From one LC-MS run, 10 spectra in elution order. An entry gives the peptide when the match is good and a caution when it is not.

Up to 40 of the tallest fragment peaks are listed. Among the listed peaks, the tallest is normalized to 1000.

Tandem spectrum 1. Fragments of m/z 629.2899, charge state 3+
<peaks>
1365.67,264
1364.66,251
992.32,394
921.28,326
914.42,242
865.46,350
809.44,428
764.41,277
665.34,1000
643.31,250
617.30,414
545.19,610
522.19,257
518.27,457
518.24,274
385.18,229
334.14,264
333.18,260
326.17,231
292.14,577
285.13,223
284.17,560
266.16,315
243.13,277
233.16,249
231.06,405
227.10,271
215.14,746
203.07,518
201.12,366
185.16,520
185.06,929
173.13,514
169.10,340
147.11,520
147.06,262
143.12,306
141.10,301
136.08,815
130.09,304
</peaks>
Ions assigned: 147.11 -> y1 +K; 284.17 -> y2 +H; 518.27 -> y4 +SF; 665.34 -> y5 +F; 333.18 -> y5²⁺; 764.41 -> y6 +V; 865.46 -> y7 +T; 1364.66 -> y11; 231.06 -> b2 +DD; 522.19 -> b5 +PGH; 130.09 -> y1-NH3; 266.16 -> y2-H2O; 203.07 -> a2; 292.14 -> internal PGH; 326.17 -> internal PEV; 518.24 -> internal PGHPE; 617.30 -> internal PGHPEV; 1365.67 -> y11+i
Proposed peptide: DDPGHPEVC[+71.0371]TVFSFHK
Reliability: more likely than not

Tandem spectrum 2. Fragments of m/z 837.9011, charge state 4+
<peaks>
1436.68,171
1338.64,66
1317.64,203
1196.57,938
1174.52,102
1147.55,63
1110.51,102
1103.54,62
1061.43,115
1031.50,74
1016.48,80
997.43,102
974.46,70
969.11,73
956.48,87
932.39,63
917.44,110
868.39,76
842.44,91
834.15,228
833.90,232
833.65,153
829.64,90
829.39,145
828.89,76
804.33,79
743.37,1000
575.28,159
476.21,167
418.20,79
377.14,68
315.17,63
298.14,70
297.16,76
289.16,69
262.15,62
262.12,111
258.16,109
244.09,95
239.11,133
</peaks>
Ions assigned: 804.33 -> y6; 932.39 -> y7 +Q; 1061.43 -> y8 +E; 1174.52 -> y9 +L; 917.44 -> b16²⁺; 868.39 -> y7-CH4SO; 997.43 -> y8-CH4SO; 1110.51 -> y9-CH4SO; 1436.68 -> b25-NH3²⁺
Proposed peptide: VEGGEIWFKDKETGQEINILEQSEEHM[+15.9949]R as its M+1 isotope
Reliability: less likely
Other candidates: VEGGEIWFKDKETGQEIN[+0.9840]ILEQSEEHM[+15.9949]R [less likely]

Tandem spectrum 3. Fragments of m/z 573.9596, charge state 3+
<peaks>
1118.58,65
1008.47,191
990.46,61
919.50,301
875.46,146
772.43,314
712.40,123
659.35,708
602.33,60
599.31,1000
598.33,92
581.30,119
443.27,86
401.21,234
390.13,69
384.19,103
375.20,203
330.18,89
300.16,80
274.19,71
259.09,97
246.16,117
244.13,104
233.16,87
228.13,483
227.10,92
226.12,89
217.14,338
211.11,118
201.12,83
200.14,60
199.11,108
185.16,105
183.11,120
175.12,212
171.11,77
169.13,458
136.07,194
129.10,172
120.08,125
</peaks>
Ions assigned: 175.12 -> y1 +R; 401.21 -> y3 +PQ[+0.9840]; 599.31 -> y5 +PT; 300.16 -> y5²⁺; 712.40 -> y6 +I; 875.46 -> y7 +Y; 1118.58 -> y9 +DK; 1008.47 -> b8; 384.19 -> y3-NH3; 581.30 -> y5-H2O; 990.46 -> b8-H2O; 217.14 -> a2; 390.13 -> internal MEE; 136.07 -> Imm-Y
Proposed peptide: LMEEVDKYIPTPQ[+0.9840]R
Reliability: highly likely
Taxon: Acetivibrio thermocellus | Order taken from the database: L1-V5, D6-K7, P10-T11, P12-Q13

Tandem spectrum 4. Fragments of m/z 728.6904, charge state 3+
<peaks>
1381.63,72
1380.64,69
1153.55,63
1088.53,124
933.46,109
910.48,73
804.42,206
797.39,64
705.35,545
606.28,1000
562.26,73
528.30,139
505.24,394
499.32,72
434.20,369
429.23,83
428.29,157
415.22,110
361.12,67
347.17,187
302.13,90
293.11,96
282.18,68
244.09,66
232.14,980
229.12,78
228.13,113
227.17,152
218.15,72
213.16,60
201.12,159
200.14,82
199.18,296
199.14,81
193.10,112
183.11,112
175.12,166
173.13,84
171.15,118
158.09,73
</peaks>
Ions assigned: 175.12 -> y1 +R; 232.14 -> y2 +G; 347.17 -> y3 +N[+0.9840]; 434.20 -> y4 +S; 505.24 -> y5 +A; 606.28 -> y6 +T; 705.35 -> y7 +V; 804.42 -> y8 +V; 933.46 -> y9 +E; 1153.55 -> y11 +GY; 227.17 -> b2 +LI; 429.23 -> b4 +SD; 528.30 -> b5 +V; 1088.53 -> b10; 1380.64 -> b12 +YE; 158.09 -> y1-NH3; 199.18 -> a2; 171.15 -> internal VV-CO; 173.13 -> internal IS-CO; 183.11 -> internal IS-H2O; 199.14 -> internal VV; 201.12 -> internal IS; 213.16 -> internal VL; 229.12 -> internal EV; 244.09 -> internal NE; 293.11 -> internal YE; 302.13 -> internal SDV; 415.22 -> internal ISDV; 1381.63 -> b12+i
Proposed peptide: LISDVLM[+15.9949]NEGYEVVTASN[+0.9840]GR
Reliability: almost certain
Taxon: Acetivibrio thermocellus | Order taken from the database: S3-D4, L6-E9

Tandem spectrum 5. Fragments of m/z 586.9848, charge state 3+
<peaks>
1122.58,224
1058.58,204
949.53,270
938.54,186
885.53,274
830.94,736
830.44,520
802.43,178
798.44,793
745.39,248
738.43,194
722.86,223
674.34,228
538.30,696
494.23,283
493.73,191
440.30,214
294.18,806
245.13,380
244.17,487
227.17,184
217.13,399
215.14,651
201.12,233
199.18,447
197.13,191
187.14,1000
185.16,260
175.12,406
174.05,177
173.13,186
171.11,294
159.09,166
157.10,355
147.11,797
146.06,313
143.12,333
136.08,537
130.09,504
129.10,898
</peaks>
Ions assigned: 147.11 -> y1 +K; 294.18 -> y2 +F; 538.30 -> y4 +PF; 745.39 -> y11²⁺; 830.44 -> y13²⁺ +GL; 157.10 -> b2 +VG; 130.09 -> y1-NH3; 798.44 -> y13-CH4SO²⁺; 129.10 -> a2; 440.30 -> internal GLIR; 159.09 -> Imm-W; 830.94 -> y13²⁺+i
Proposed peptide: VGLIRPFTM[+15.9949]W[+3.9949]PFFK
Reliability: less likely

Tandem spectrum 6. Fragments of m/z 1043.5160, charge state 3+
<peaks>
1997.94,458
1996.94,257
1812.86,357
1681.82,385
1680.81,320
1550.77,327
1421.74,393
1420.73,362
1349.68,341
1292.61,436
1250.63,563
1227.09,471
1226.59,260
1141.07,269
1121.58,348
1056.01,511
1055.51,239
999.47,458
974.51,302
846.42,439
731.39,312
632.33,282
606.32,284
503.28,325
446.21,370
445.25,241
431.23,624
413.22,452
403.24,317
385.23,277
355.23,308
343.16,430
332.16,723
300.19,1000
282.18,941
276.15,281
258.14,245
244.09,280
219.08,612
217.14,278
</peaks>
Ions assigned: 276.15 -> y2 +EK; 503.28 -> y4 +NI; 632.33 -> y5 +E; 731.39 -> y6 +V; 846.42 -> y7 +D; 974.51 -> y8 +K; 1121.58 -> y9 +F; 1250.63 -> y10 +E; 1349.68 -> y11 +V; 1420.73 -> y12 +A; 1680.81 -> y14 +ME; 1997.94 -> y17 +GQ[+0.9840]M; 999.47 -> y17²⁺; 1056.01 -> y18²⁺ +L; 1141.07 -> y20²⁺ +GI; 1227.09 -> y22²⁺ +GD; 1292.61 -> y23²⁺ +M; 300.19 -> b3 +IVS; 431.23 -> b4 +M; 258.14 -> y2-H2O; 282.18 -> b3-H2O; 413.22 -> b4-H2O; 403.24 -> a4; 219.08 -> internal SM; 244.09 -> internal EN; 332.16 -> internal SMI; 343.16 -> internal VEN; 1421.74 -> y12+i; 1681.82 -> y14+i
Proposed peptide: IVSMIMGDGILGQ[+0.9840]MMEAVEFKDVENIEK as its M+1 isotope
Reliability: more likely than not
Other candidates: IVSMIMGDGILGQMMEAVEFKDVENIEK as its M+2 isotope [less likely]
Taxon: Acetivibrio thermocellus

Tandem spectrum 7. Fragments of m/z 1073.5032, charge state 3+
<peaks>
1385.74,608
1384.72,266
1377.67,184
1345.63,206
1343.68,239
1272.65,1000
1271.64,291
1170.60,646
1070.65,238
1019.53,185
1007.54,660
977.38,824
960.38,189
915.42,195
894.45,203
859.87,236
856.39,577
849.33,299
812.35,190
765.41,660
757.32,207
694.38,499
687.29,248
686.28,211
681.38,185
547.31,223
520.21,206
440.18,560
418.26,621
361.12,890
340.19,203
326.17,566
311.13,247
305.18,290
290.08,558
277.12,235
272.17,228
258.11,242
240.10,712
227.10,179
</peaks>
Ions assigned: 305.18 -> y3 +TGK; 418.26 -> y4 +L; 547.31 -> y5 +E; 694.38 -> y6 +F; 765.41 -> y7 +A; 894.45 -> y8 +E; 1007.54 -> y9 +L; 1170.60 -> y10 +Y; 1271.64 -> y11 +T; 1384.72 -> y12 +L; 258.11 -> b2 +EQ; 849.33 -> b7; 977.38 -> b8 +Q; 240.10 -> b2-H2O; 311.13 -> b3-H2O; 440.18 -> b4-H2O; 277.12 -> internal EF; 290.08 -> internal C[+57.0215]E; 326.17 -> internal PVE; 361.12 -> internal EAC[+57.0215]; 520.21 -> internal FDEQ; 686.28 -> internal PVEAC[+57.0215]E; 687.29 -> internal PVEAC[+57.0215]E+i; 1272.65 -> y11+i
Proposed peptide: EQAEFDEQPVEAC[+57.0215]EAVLTYLEAFELTGK as its M+2 isotope
Reliability: highly likely
Taxon: Acetivibrio thermocellus | Order taken from the database: E1-Q2, A3-E7, P9-V16, T26-K28

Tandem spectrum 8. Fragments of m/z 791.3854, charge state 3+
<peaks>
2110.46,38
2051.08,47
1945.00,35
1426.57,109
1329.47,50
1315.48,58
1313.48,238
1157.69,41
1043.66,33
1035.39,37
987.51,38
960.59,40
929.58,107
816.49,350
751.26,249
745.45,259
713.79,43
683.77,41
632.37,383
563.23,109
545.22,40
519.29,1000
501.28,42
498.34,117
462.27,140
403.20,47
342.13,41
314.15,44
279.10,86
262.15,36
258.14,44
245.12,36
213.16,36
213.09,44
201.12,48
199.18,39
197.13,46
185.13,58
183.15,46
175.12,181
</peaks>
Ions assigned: 175.12 -> y1 +R; 262.15 -> y2 +S; 462.27 -> y4 +SI; 519.29 -> y5 +G; 632.37 -> y6 +L; 745.45 -> y7 +L; 816.49 -> y8 +A; 929.58 -> y9 +L; 1157.69 -> y11 +DL; 201.12 -> b2 +VT; 403.20 -> b4 +MA; 563.23 -> b5 +C[+57.0215]; 1329.47 -> b11; 245.12 -> y2-NH3; 501.28 -> y5-H2O; 314.15 -> b3-H2O; 545.22 -> b5-H2O; 185.13 -> internal LA; 213.09 -> internal PD; 258.14 -> internal LGS; 279.10 -> internal YD; 342.13 -> internal PDE
Proposed peptide: VTMAC[+57.0215]PDEM[+15.9949]YDLLALLGSISR as its M+1 isotope
Reliability: almost certain
Taxon: Methanothermobacter thermautotrophicus | Order taken from the database: V1-T2, M3-A4, P6-Y10, S18-I19

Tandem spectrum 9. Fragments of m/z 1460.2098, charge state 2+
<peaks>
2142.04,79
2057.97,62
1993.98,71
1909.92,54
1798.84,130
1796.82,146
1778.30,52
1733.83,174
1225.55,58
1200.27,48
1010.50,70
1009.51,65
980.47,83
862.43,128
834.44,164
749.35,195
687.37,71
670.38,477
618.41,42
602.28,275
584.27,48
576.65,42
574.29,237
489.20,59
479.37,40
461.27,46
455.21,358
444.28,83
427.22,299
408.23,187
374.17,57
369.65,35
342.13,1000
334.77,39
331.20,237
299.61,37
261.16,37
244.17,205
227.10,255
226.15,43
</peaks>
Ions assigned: 244.17 -> y2 +PK; 331.20 -> y3 +S; 444.28 -> y4 +L; 670.38 -> y6 +PE; 980.47 -> y8 +M[+15.9949]Y; 1796.82 -> y15; 1909.92 -> y16 +I; 261.16 -> b2 +FL; 602.28 -> b5 +PED; 862.43 -> b7 +IF; 1009.51 -> b8 +F; 226.15 -> y2-H2O; 584.27 -> b5-H2O; 574.29 -> a5; 834.44 -> a7; 342.13 -> internal PED; 408.23 -> internal IFF; 427.22 -> internal PELS; 455.21 -> internal LPED; 749.35 -> internal PEDIFF
Proposed peptide: FLPEDIFFITTQELEDM[+15.9949]YPELSPK as its M+1 isotope
Reliability: highly likely
Taxon: Acetivibrio thermocellus | Order taken from the database: F1-L2, P3-D5, I6-F7, T10-D16, M17-Y18, P19-E20, P23-K24

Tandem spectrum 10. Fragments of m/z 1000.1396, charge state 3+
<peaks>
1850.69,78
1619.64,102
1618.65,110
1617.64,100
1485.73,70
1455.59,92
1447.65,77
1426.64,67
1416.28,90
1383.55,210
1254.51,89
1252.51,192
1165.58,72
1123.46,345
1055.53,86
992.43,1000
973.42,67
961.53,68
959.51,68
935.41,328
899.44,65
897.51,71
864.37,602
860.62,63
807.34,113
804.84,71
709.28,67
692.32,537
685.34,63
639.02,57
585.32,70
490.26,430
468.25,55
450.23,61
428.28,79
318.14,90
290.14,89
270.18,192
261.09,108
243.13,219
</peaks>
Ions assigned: 290.14 -> y2 +DR; 490.26 -> y4 +SI; 692.32 -> y6 +SD; 807.34 -> y7 +D; 864.37 -> y8 +G; 935.41 -> y9 +A; 992.43 -> y10 +G; 1123.46 -> y11 +M; 1252.51 -> y12 +E; 1383.55 -> y13 +M; 1617.64 -> y15 +YA; 270.18 -> b3 +GVI; 585.32 -> b6 +ESV; 1055.53 -> b11; 468.25 -> b5-H2O; 243.13 -> internal IE; 261.09 -> internal ME; 1618.65 -> y15+i
Proposed peptide: GVIESVAQAEALLVYAMEMGAGDSDSIDR as its M+1 isotope
Reliability: highly likely
Other candidates: GVIESVAQ[+0.9840]AEALLVYAMEMGAGDSDSIDR [less likely]
Taxon: Methanothermobacter thermautotrophicus | Order taken from the database: G1-I3, E4-V6, A7-A11, L12-V14, Y15-A16, S24-D25, S26-I27, D28-R29

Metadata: Sample conditions: organism: SEM1b microbial consortium (Ruminiclostridium thermocellum, Coprothermobacter proteolyticus, Methanothermobacter thermautotrophicus and others); material: cells from culture; medium: spruce cellulose medium; time: 13 h. Proteolysis was carried out with trypsin. Tandem mass spectra were obtained on Q Exactive by means of HCD fragmentation.